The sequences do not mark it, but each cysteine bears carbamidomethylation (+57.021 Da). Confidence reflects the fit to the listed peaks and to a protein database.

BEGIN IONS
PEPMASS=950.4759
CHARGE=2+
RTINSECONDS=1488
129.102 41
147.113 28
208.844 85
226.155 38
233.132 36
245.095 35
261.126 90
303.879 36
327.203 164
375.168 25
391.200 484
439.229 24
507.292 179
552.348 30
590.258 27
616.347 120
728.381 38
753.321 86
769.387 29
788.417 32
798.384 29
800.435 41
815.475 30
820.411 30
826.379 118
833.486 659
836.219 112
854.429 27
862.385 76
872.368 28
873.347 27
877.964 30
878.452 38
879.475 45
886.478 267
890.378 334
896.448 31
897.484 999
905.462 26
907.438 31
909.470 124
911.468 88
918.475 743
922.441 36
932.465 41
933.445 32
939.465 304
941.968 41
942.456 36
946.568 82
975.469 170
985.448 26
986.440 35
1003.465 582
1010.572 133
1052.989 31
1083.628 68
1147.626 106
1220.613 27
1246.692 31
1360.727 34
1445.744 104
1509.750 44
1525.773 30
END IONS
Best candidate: M(+15.99)LNTNYHLPPSPKPM(+15.99)K, high, 99%
Error: -0.5 ppm | Explained intensity: 83% | Cleavages seen: 10 of 15 | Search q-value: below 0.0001 | Source protein: ATP synthase F(0) complex subunit 8 (MT-ATP8, P03928) | Protein's organism: Homo sapiens | Measured neutral mass: 1898.937 Da | Order not shown by the fragments: M1-L2, T4-N5, P10-S11, P12-K13, P14-M15
Annotated peaks: {"129.102": "y1-H2O", "147.113": "y1", "226.155": "int. PK", "233.132": "a2", "245.095": "int. PM(+15.99)", "261.126": "b2", "327.203": "y3-CH4SO", "375.168": "b3", "391.200": "y3", "507.292": "int. PPSPK", "552.348": "y5-CH4SO", "590.258": "b5", "616.347": "y5", "753.321": "b6", "788.417": "y14-CH4SO^2", "800.435": "y7", "820.411": "y14^2", "826.379": "b7-CH4SO", "833.486": "y8-CH4SO", "862.385": "a7", "872.368": "b7-H2O", "873.347": "b7-NH3", "879.475": "y8-H2O", "890.378": "b7", "897.484": "y8", "918.475": "parent-CH4SO^2", "939.465": "b8-CH4SO", "941.968": "parent-NH3^2", "946.568": "y9-CH4SO", "975.469": "a8", "985.448": "b8-H2O", "986.440": "b8-NH3", "1003.465": "b8", "1010.572": "y9", "1083.628": "y10-CH4SO", "1147.626": "y10", "1246.692": "y11-CH4SO", "1360.727": "y12-CH4SO", "1445.744": "b13-CH4SO", "1509.750": "b13", "1525.773": "y13"}

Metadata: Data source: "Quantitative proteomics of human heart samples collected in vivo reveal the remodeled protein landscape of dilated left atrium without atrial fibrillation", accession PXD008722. The origin of the sample is Homo sapiens. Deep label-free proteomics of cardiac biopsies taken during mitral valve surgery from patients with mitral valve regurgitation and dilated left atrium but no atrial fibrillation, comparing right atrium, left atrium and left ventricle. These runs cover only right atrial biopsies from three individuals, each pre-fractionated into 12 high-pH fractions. Digested with trypsin. The instrument in this experiment was Q Exactive; ions were fragmented by HCD.